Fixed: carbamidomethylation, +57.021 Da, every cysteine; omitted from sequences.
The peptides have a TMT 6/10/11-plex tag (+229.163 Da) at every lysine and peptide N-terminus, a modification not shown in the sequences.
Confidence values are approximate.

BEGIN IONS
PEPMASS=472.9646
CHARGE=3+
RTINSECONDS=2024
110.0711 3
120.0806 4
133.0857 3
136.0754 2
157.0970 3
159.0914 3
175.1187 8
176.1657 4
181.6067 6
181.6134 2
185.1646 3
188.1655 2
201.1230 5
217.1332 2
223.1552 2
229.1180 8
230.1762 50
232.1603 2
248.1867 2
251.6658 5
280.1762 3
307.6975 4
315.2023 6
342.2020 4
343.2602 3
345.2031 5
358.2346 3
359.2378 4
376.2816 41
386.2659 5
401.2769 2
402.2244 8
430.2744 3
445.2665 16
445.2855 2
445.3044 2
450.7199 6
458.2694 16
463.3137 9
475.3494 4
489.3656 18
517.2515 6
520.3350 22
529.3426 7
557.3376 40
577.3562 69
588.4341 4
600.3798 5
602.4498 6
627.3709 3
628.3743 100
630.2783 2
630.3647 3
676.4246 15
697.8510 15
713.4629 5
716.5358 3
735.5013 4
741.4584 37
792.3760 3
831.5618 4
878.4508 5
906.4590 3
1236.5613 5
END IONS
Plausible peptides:
1. PMVAIVGGSK (99%)
PTMs: only the fixed ones; Formula: C58[13C]8H115N13[15N]2O16S; Calculated mass: 1415.8576 Da; Intensity explained: 60%; Bond coverage: 8 of 9; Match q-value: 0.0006; Protein: Phosphoglycerate kinase (pgk, Q8XD03); Species: Escherichia coli; Neutral mass: 1415.872 Da; Order taken from the database: P1-M2
Identified fragments:
376.2816 → y1
463.3137 → y2
232.1603 → y2^2
520.3350 → y3
577.3562 → y4
676.4246 → y5
458.2694 → b2
557.3376 → b3
628.3743 → b4
741.4584 → b5
445.3044 → y2-H2O
223.1552 → y2-H2O^2
251.6658 → y3-H2O^2
280.1762 → y4-H2O^2
430.2744 → a2
529.3426 → a3
600.3798 → a4
713.4629 → a5
157.0970 → int(VG)

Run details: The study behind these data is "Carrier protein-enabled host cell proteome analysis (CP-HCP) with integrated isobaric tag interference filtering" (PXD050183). The sample is from Escherichia coli. Conditions of this sample: strain: DH5-alpha; material: cell lysate digest; medium: LB broth. The protease here was trypsin. For these measurements the instrument was Orbitrap Fusion and fragmentation was done by HCD.